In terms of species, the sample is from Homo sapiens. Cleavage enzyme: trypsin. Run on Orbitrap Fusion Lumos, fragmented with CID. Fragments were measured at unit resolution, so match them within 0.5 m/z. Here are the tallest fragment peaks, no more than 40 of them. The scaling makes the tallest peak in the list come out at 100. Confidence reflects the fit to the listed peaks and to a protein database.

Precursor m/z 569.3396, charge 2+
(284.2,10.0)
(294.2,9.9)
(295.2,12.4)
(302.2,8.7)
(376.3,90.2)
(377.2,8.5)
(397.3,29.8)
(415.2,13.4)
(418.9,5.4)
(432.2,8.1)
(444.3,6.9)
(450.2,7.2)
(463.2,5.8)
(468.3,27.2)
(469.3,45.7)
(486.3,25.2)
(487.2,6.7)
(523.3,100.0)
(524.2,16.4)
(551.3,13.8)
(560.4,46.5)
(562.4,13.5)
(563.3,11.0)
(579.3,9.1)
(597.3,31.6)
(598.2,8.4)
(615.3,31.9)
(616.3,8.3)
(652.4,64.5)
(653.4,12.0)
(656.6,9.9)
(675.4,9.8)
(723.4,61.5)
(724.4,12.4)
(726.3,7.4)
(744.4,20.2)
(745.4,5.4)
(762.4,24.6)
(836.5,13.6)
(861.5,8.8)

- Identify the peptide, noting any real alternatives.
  {"SLTIAEFK[TMT6plex]": "99%"}

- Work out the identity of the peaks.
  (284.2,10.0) b3-H2O
(294.2,9.9) ?
(295.2,12.4) ?
(302.2,8.7) b3
(376.3,90.2) y1
(377.2,8.5) y1 isotope
(397.3,29.8) b4-H2O
(415.2,13.4) b4
(418.9,5.4) y5 2+
(432.2,8.1) ?
(444.3,6.9) ?
(450.2,7.2) ?
(463.2,5.8) ?
(468.3,27.2) b5-H2O
(469.3,45.7) y6 2+
(486.3,25.2) b5
(487.2,6.7) b5 isotope
(523.3,100.0) y2
(524.2,16.4) y2 isotope
(551.3,13.8) ?
(560.4,46.5) parent-H2O 2+
(562.4,13.5) ?
(563.3,11.0) ?
(579.3,9.1) ?
(597.3,31.6) b6-H2O
(598.2,8.4) b6-H2O isotope
(615.3,31.9) b6
(616.3,8.3) b6 isotope
(652.4,64.5) y3
(653.4,12.0) y3 isotope
(656.6,9.9) ?
(675.4,9.8) ?
(723.4,61.5) y4
(724.4,12.4) y4 isotope
(726.3,7.4) ?
(744.4,20.2) b7-H2O
(745.4,5.4) b7-H2O isotope
(762.4,24.6) b7
(836.5,13.6) y5
(861.5,8.8) ?

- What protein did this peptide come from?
  Tubulin-folding cofactor B (TBCB, Q99426), residues 31 to 38.

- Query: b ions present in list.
  b3, b4, b5, b6 and b7.